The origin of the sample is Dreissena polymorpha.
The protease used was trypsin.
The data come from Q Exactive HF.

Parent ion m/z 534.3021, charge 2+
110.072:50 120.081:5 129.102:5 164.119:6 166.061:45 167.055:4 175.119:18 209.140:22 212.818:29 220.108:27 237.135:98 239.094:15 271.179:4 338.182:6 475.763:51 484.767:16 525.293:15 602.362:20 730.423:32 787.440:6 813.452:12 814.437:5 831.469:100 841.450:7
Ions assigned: 110.072 [immonium H], 175.119 [y_1], 209.140 [a_2], 237.135 [b_2], 271.179 [y_2-NH3], 338.182 [b_3], 475.763 [y_9-H2O^2], 484.767 [y_9^2], 525.293 [prec-H2O^2], 602.362 [y_6], 730.423 [y_7], 813.452 [y_8-H2O], 814.437 [y_8-NH3], 831.469 [y_8]
Putative peptide: VHTQGGTVIR
Confidence in the match: high
Modifications: none | Calculated mass: 1066.5883 Da | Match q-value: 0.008